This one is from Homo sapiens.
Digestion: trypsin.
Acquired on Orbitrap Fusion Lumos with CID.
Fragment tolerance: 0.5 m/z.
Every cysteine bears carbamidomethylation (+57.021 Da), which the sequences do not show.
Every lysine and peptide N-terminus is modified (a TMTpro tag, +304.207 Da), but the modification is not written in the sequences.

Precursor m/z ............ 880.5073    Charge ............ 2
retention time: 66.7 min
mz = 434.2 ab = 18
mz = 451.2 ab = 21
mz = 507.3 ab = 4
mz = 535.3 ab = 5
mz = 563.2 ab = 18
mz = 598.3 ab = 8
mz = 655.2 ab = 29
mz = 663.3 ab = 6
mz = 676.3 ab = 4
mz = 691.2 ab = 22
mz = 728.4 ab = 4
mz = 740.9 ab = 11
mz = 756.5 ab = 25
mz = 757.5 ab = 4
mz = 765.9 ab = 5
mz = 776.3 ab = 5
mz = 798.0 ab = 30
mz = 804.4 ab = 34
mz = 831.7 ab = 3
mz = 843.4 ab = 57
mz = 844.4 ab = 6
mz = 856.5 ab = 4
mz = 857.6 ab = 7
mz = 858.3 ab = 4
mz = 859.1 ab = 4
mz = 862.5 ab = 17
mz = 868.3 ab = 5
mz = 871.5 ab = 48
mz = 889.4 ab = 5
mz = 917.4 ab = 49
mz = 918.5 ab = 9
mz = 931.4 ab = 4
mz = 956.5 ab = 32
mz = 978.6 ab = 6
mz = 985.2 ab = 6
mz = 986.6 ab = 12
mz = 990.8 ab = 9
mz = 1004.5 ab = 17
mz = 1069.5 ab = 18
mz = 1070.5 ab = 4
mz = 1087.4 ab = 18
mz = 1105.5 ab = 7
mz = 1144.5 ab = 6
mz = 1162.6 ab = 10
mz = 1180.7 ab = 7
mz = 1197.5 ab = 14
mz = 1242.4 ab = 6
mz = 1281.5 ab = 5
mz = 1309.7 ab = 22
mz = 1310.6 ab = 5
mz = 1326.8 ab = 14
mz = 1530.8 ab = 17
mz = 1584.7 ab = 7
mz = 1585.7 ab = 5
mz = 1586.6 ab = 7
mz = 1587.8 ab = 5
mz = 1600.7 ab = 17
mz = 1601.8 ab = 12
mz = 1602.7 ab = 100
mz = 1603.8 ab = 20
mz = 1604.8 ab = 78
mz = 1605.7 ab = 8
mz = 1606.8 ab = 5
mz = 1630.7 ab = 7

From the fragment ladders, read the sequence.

Precursor m/z = 880.5073, charge = 2+, neutral mass = 1759.000 Da.

y series, read from the C-terminus, beginning at water plus a proton (19.018):
y1 451.2: +432.2 = K(+304.21)
y2 598.3: +147.1 = F
y3 655.2: +56.9 = G
y4 756.5: +101.3 = T
y5 843.4: +86.9 = S
y6 956.5: +113.1 = L/I
y7 1069.5: +113.0 = L/I
y8 1197.5: +128.0 = Q
y9 1326.8: +129.3 = E
Difference between MH+ and the last y ion: 433.2 = E with the terminal +304.21

From a start of one proton (1.007), the b ions read from the N-terminal end:
b1 434.2: +433.2 = E with the terminal +304.21
b2 563.2: +129.0 = E
b3 691.2: +128.0 = Q
b4 804.4: +113.2 = L/I
b5 917.4: +113.0 = L/I
b6 1004.5: +87.1 = S
b7 1105.5: +101.0 = T
b8 1162.6: +57.1 = G
b9 1309.7: +147.1 = F
MH+ less water exceeds the last b ion by 432.3, corresponding to K(+304.21)

The assignment is EEQLLSTGFK, and calculation gives its mass as 1759.001 Da. Telling L from I takes more than these masses.

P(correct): 99%
Peaks accounted for:
451.2	y1
598.3	y2
655.2	y3
756.5	y4
843.4	y5
956.5	y6
1069.5	y7
1197.5	y8
1326.8	y9
434.2	b1
563.2	b2
691.2	b3
804.4	b4
917.4	b5
1004.5	b6
1105.5	b7
1162.6	b8
1309.7	b9
1180.7	y8-NH3
986.6	b6-H2O
1087.4	b7-H2O
1144.5	b8-H2O
663.3	a3
776.3	a4
889.4	a5
1281.5	a9
871.5	prec-H2O++
757.5	y4 isotope
844.4	y5 isotope
918.5	b5 isotope
1070.5	y7 isotope
1310.6	b9 isotope